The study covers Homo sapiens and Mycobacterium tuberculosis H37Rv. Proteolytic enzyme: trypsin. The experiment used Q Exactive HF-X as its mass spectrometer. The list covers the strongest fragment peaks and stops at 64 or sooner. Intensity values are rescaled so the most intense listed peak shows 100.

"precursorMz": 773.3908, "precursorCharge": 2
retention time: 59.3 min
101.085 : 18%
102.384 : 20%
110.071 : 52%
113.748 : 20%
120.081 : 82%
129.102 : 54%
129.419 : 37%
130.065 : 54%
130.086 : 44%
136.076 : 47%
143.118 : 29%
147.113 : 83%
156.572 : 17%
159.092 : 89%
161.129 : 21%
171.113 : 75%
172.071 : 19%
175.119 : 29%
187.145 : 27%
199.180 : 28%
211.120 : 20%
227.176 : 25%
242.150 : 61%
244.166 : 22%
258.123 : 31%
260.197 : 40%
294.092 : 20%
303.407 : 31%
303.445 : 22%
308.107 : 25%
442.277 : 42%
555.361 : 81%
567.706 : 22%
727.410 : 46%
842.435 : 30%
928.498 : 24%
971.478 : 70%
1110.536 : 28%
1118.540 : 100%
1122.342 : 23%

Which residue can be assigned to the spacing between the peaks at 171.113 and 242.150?
The gap equals 71.037 and corresponds to alanine (A), which has a residue mass of 71.037.

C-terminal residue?
That is arginine (R).

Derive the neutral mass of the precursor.
1544.767 Da = 2 × (m/z − 1.00728).

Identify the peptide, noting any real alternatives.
{"VAAWFEDGDLPVAR": 0.99}

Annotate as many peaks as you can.
- imm F, 120.081
- a2, 143.118
- imm W, 159.092
- b2, 171.113
- y1, 175.119
- b3, 242.150
- internal AW, 258.123
- y4, 442.277
- y5, 555.361
- y7, 727.410
- y8, 842.435
- y9, 971.478
- y10, 1118.540

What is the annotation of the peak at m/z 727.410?
You are looking at y7 at m/z 727.410, which corresponds to the last 7 residues (GDLPVAR), charge 1+.

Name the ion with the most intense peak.
At m/z 1118.540: y10, corresponding to the last 10 residues (FEDGDLPVAR), charge 1+.